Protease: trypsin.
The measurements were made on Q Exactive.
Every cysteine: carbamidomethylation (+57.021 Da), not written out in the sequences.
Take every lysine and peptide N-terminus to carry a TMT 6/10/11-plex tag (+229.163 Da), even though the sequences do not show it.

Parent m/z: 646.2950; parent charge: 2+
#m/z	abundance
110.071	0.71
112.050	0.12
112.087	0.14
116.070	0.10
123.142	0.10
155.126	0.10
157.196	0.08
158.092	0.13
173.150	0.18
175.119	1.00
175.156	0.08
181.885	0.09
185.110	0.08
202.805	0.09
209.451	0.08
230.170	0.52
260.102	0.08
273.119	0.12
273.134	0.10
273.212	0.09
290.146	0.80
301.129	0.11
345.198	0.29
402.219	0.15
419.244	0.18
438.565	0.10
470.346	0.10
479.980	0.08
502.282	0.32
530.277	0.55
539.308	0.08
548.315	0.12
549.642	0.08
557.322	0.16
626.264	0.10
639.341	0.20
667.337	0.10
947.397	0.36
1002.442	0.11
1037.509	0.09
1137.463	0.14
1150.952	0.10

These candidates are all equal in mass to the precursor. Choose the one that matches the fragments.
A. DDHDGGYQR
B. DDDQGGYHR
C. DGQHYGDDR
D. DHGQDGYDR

Option C. Matched b and y ions per candidate: 3 for A, 3 for B, 8 for C and 6 for D.

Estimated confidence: very high
Explained peaks:
m/z 175.12: y1
m/z 290.15: y2
m/z 947.40: y8
m/z 345.20: b1
m/z 402.22: b2
m/z 530.28: b3
m/z 667.34: b4
m/z 1002.44: b7
m/z 158.09: y1-NH3
m/z 273.12: y2-NH3
m/z 502.28: a3
m/z 639.34: a4
m/z 273.13: int. HY-CO
m/z 301.13: int. HY
m/z 110.07: imm. H
m/z 112.09: imm. R-NH3
m/z 230.17: cleaved tag